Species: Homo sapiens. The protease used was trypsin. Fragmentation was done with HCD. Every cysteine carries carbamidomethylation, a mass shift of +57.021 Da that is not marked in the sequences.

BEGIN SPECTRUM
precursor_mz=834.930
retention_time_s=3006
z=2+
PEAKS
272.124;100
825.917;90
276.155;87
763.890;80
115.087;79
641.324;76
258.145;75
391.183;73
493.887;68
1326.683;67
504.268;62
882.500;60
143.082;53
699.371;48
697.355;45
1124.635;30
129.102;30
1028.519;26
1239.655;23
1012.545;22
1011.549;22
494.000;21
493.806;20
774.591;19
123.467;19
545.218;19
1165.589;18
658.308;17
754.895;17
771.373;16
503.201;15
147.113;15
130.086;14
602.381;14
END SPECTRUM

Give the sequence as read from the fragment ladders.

Precursor m/z 834.930 at 2+ works out to 1667.845 Da neutral mass.

Series: y; read from: C-terminus; start: water plus a proton (19.018):
y1 147.113: +128.095 = K
y2 276.155: +129.042 = E
y3 391.183: +115.028 = D
y4 504.268: +113.085 = L/I
y5 641.324: +137.056 = H
y7 882.500: +241.176 = tentatively K + L/I, order unknown
y8 1011.549: +129.049 = E
y9 1124.635: +113.086 = L/I
y10 1239.655: +115.020 = D
y11 1326.683: +87.028 = S
Step from the last y ion to MH+: 342.17 = tentatively R + W, order unknown

From a start of one proton (1.007), the b ions read from the N-terminal end:
b2 143.082: +142.075 = a gap consistent with A + A
b3 272.124: +129.042 = a gap consistent with E
b? 545.218: +273.094 = tentatively S + W, order unknown
b? 658.308: +113.090 = L/I
b? 1028.519: +370.211 = an unread stretch
b? 1165.589: +137.070 = H

b 272.124 plus y 1326.683 differs from the neutral mass plus two protons by 71.05 = A

These steps get as far as [gap 142.075][gap 129.042]ASDLE[gap 241.176]HLDEK, leaving the gaps open. L = Leu or Ile.

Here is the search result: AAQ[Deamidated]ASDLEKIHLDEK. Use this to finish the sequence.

AA weighs 142.074, for the gap of 142.075.
Q[Deamidated] weighs 129.043, for the gap of 129.042.
KI weighs 241.179, for the gap of 241.176.
Total: 1667.837 Da calculated, 1667.845 Da from the precursor.

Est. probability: 0.99
Annotation: a2 (115.09), y1-H2O (129.10), y1-NH3 (130.09), b2 (143.08), y1 (147.11), y2-H2O (258.15), b3 (272.12), y2 (276.16), y3 (391.18), y4 (504.27), b6 (545.22), y5 (641.32), b7 (658.31), b13^2 (697.36), y12^2 (699.37), y13-H2O^2 (754.90), y13^2 (763.89), parent-H2O^2 (825.92), y7 (882.50), y8 (1011.55), y8 iso1 (1012.55), b10 (1028.52), y9 (1124.64), b11 (1165.59), y10 (1239.66), y11 (1326.68)